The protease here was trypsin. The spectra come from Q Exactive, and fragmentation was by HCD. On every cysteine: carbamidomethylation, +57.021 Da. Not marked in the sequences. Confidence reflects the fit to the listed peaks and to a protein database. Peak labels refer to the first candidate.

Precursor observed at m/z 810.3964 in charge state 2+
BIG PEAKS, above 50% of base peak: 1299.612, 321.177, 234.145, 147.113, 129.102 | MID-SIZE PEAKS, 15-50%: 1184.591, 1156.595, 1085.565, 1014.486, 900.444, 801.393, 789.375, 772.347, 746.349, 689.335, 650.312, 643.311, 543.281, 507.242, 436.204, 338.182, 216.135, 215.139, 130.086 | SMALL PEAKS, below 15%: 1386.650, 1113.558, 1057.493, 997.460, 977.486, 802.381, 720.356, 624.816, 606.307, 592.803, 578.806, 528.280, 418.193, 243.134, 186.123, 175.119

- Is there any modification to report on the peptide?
  The answer is no.

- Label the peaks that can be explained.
  y(3)+ = 321.18, b(11)+ = 1299.61, y(1)-H2O+ = 129.10, y(1)+ = 147.11, y(2)+ = 234.15, y(5)+ = 507.24, y(4)+ = 436.20, a(9)+ = 1085.57, y(12)++ = 689.34, b(5)+ = 643.31, parent-H2O++ = 801.39, y(1)-NH3+ = 130.09, b(7)+ = 900.44, b(10)+ = 1184.59, a(10)+ = 1156.60, b(6)+ = 772.35, b(8)+ = 1014.49, a(2)+ = 215.14, y(2)-H2O+ = 216.14, b(11)++ = 650.31, y(4)-H2O+ = 418.19, b(2)+ = 243.13, y(9)+ = 977.49, b(9)+ = 1113.56, b(4)+ = 528.28, y(7)+ = 720.36, b(12)+ = 1386.65, y(6)+ = 606.31, b(10)++ = 592.80, b(8)-NH3+ = 997.46, y(11)++ = 624.82

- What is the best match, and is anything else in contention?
  IEERDEKNVADSSK
Certainty: 0.99